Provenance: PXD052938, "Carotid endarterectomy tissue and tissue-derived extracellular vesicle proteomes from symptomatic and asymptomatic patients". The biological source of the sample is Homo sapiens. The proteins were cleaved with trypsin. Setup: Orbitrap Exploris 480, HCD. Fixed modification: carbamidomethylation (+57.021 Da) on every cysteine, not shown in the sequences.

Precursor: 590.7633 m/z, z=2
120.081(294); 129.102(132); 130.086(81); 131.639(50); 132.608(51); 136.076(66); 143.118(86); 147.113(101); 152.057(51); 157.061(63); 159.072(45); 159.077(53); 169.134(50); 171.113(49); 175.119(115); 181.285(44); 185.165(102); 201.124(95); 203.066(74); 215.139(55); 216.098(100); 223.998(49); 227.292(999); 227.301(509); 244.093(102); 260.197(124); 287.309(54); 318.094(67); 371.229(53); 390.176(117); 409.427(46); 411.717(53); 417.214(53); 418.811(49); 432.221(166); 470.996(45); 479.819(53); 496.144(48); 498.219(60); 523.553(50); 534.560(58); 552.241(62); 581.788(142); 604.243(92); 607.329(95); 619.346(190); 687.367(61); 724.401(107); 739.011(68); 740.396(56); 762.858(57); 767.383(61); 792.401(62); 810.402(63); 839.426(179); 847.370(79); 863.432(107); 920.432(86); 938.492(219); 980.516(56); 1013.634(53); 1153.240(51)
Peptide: SDDPM(ox)PFDIK
Confidence: secure
Mods: oxidation on M5
Monoisotopic mass: 1179.5118 Da
Intensity explained: 21%
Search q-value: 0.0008
Protein match: Carbonyl reductase [NADPH] 3 (CBR3, O75828)
Observed mass: 1179.512 Da
Order taken from the database: S1-D2, P4-M5, P6-D8
Peak labels:
120.081(294) F immonium; 129.102(132) y1-18; 130.086(81) y1-17; 131.639(50) unknown; 132.608(51) unknown; 136.076(66) unknown; 143.118(86) unknown; 147.113(101) y1; 152.057(51) unknown; 157.061(63) unknown; 159.072(45) unknown; 159.077(53) unknown; 169.134(50) unknown; 171.113(49) unknown; 175.119(115) unknown; 181.285(44) unknown; 185.165(102) unknown; 201.124(95) unknown; 203.066(74) b2; 215.139(55) unknown; 216.098(100) unknown; 223.998(49) unknown; 227.292(999) unknown; 227.301(509) unknown; 244.093(102) unknown; 260.197(124) y2; 287.309(54) unknown; 318.094(67) b3; 371.229(53) unknown; 390.176(117) unknown; 409.427(46) unknown; 411.717(53) unknown; 417.214(53) unknown; 418.811(49) unknown; 432.221(166) y7(2+); 470.996(45) unknown; 479.819(53) unknown; 496.144(48) unknown; 498.219(60) unknown; 523.553(50) unknown; 534.560(58) unknown; 552.241(62) unknown; 581.788(142) unknown; 604.243(92) unknown; 607.329(95) unknown; 619.346(190) y5; 687.367(61) unknown; 724.401(107) unknown; 739.011(68) unknown; 740.396(56) unknown; 762.858(57) unknown; 767.383(61) unknown; 792.401(62) unknown; 810.402(63) unknown; 839.426(179) unknown; 847.370(79) unknown; 863.432(107) y7; 920.432(86) unknown; 938.492(219) unknown; 980.516(56) unknown; 1013.634(53) unknown; 1153.240(51) unknown